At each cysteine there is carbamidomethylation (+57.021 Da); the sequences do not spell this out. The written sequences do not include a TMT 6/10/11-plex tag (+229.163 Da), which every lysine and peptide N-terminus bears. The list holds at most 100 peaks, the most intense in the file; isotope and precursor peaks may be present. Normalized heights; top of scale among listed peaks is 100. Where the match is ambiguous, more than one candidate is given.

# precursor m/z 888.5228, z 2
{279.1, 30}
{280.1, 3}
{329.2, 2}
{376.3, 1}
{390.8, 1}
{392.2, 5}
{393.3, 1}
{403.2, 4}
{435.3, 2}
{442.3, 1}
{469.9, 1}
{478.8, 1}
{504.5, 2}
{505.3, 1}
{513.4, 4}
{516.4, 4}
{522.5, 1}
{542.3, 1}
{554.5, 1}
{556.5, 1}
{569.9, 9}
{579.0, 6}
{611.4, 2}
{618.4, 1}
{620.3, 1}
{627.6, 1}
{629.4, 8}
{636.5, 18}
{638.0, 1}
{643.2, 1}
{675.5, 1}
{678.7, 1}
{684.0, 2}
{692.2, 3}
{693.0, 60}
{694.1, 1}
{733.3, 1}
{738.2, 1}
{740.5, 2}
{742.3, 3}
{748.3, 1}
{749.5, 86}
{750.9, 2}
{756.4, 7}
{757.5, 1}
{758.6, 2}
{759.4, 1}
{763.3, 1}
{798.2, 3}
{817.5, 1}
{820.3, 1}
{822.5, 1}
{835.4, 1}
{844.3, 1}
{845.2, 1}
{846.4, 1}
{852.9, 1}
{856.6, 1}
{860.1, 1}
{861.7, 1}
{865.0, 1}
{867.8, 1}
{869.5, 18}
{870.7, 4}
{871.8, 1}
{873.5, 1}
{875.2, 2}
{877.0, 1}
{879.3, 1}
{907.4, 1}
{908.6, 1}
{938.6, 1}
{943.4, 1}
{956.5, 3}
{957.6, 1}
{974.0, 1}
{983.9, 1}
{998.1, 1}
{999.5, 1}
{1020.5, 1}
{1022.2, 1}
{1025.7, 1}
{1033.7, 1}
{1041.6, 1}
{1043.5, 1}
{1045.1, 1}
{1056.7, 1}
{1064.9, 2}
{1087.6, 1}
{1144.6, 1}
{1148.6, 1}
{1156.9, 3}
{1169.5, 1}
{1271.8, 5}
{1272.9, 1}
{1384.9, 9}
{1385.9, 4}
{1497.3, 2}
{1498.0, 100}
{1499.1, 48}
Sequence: VLNSIISSLDLLPY, 99%
PTMs: only the fixed ones
Calculated monoisotopic mass: 1775.0283 Da
Precursor mass error: +1.5 ppm
Bond coverage: 7 of 13
Protein: Ras GTPase-activating-like protein IQGAP2 (IQGAP2, Q13576)
Protein's organism: Homo sapiens
Order taken from the database: V1-I5, S8-L9, P13-Y14
Labelled peaks:
ion	m/z
y2	279.1
y3	392.2
y3 13C	393.3
b5	756.4
b5 13C	757.5
b6	869.5
b6 13C	870.7
b7	956.5
b7 13C	957.6
b9	1156.9
b10	1271.8
b10 13C	1272.9
b11	1384.9
b11 13C	1385.9
b12	1498.0
b12 13C	1499.1

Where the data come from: Taxon: Homo sapiens. Conditions of this sample: material: cells (streptavidin-enriched proximity-labeled proteins); genotype: doxycycline-inducible AT1R-APEX overexpression; extract: biotin-streptavidin enrichment; method: TMT multiplexed labeling, Orbitrap. Protease for the digest: trypsin. Precursors were fragmented using CID. Fragment m/z values are accurate only to about 0.5.